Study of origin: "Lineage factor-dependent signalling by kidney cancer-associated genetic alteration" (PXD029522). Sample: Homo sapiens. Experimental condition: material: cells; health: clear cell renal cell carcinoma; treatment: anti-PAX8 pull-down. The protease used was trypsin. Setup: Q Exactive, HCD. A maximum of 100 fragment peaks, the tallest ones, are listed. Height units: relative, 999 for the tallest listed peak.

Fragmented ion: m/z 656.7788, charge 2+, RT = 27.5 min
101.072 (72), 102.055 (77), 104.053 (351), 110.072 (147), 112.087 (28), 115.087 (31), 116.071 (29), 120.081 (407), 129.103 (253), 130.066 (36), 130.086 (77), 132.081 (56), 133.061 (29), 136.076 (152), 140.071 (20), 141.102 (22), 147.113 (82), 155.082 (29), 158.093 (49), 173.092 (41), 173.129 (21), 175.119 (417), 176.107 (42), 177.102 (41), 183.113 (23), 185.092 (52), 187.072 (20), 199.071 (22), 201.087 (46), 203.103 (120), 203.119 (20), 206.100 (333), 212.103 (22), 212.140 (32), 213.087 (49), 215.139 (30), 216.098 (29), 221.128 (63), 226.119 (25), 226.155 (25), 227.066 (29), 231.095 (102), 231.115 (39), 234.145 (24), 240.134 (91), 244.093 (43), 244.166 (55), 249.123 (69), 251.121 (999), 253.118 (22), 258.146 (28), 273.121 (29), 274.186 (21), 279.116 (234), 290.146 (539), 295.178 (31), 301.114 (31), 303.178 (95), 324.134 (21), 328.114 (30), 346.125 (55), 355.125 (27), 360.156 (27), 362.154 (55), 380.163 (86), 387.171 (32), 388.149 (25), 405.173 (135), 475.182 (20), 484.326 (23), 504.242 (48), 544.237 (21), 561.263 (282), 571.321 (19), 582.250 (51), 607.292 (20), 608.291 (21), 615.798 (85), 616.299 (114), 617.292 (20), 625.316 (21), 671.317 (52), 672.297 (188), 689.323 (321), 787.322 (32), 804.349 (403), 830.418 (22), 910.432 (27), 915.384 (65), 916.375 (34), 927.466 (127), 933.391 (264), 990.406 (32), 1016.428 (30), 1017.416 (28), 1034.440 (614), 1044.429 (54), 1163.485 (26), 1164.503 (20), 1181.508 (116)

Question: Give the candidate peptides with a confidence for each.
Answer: MFTEDQGVDDR (confidence 0.99)

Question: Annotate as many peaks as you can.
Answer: Q immonium = 101.072, E immonium = 102.055, M immonium = 104.053, R-NH3 immonium = 112.087, F immonium = 120.081, y1-NH3 = 158.093, y1 = 175.119, internal-DQ-CO = 216.098, internal-FT-CO = 221.128, internal-FT-H2O = 231.115, internal-DQ = 244.093, internal-FT = 249.123, a2 = 251.121, y2-NH3 = 273.121, b2 = 279.116, y2 = 290.146, internal-DQG = 301.114, internal-TED-H2O = 328.114, internal-TED = 346.125, b3-H2O = 362.154, b3 = 380.163, y3-NH3 = 388.149, y3 = 405.173, y4 = 504.242, y5-NH3 = 544.237, y5 = 561.263, y10-H2O(2+) = 582.250, y6-H2O = 671.317, y6-NH3 = 672.297, y6 = 689.323, y7-NH3 = 787.322, y7 = 804.349, y8-H2O = 915.384, y8 = 933.391, y9-H2O = 1016.428, y9-NH3 = 1017.416, y9 = 1034.440, y10 = 1181.508

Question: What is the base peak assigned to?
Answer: The annotation at m/z 251.121 is a2, which stands for the first 2 residues (MF), charge 1+, minus CO.

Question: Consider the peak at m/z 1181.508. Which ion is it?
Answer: m/z 1181.508 is due to y10, that is, the last 10 residues (FTEDQGVDDR), charge 1+.

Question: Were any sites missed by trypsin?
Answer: There are none.

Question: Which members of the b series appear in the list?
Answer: b2 and b3.